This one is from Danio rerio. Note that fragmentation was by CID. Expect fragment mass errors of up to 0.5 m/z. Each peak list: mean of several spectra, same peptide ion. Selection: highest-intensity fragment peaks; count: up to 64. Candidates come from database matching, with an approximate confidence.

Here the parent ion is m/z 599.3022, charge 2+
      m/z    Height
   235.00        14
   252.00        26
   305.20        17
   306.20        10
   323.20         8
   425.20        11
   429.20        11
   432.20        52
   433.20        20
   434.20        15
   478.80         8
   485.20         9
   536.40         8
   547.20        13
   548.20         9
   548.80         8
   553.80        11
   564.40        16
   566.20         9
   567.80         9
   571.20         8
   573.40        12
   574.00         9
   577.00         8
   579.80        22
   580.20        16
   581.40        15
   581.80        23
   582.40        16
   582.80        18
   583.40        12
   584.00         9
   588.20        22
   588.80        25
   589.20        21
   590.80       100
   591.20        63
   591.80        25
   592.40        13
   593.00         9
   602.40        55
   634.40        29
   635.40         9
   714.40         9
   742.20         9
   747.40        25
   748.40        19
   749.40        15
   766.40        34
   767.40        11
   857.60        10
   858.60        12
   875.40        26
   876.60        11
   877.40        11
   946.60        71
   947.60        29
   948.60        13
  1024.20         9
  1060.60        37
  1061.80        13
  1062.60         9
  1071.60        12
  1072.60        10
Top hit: HNAQISDSAVR, high, 99%
Mods: none; Calculated mass: 1196.5898 Da; Cleavages seen: 6 of 10; Residues whose order the peaks leave open: S6-D7, S8-R11
Fragment assignments: b2-NH3+ = 235.00, b2+ = 252.00, b3-H2O+ = 305.20, b3+ = 323.20, y4+ = 432.20, b5+ = 564.40, precursor-NH3++ = 591.20, y6+ = 634.40, y6+ M+1 = 635.40, y7+ = 747.40, b7+ = 766.40, b7+ M+1 = 767.40, y8+ = 875.40, y8+ M+1 = 876.60, y9+ = 946.60, y9+ M+1 = 947.60, y10+ = 1060.60